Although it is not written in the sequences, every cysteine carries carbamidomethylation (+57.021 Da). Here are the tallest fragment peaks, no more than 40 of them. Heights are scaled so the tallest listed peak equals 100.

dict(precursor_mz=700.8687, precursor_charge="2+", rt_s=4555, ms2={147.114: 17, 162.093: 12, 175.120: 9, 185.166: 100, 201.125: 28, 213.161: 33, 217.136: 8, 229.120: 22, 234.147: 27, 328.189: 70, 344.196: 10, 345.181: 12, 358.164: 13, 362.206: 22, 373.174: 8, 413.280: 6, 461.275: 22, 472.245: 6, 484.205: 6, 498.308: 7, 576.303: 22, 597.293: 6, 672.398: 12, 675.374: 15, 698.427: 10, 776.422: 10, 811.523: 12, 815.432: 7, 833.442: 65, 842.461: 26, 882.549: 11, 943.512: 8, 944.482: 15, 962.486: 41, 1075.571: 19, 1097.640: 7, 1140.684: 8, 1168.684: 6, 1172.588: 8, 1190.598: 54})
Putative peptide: LGDTATPLSPCLR
Posterior probability: 80%
Competing matches: other, 20%
Precursor neutral mass: 1399.723 Da
Peak labels: 175.120 (y1), 842.461 (y7), 943.512 (y8)

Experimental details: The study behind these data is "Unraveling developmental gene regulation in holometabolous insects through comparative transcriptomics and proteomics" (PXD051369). The sample analysed here came from Bombyx mori. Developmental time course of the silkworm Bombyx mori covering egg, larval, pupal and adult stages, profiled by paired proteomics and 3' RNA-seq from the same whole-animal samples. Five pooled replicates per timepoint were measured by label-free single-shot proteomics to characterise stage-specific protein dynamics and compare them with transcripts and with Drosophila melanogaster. Experimental condition: material: whole animal; time: egg, freshly laid (white); stage: egg. Protein digestion was performed with trypsin. The instrument was Orbitrap Exploris 480, and the fragmentation method was HCD.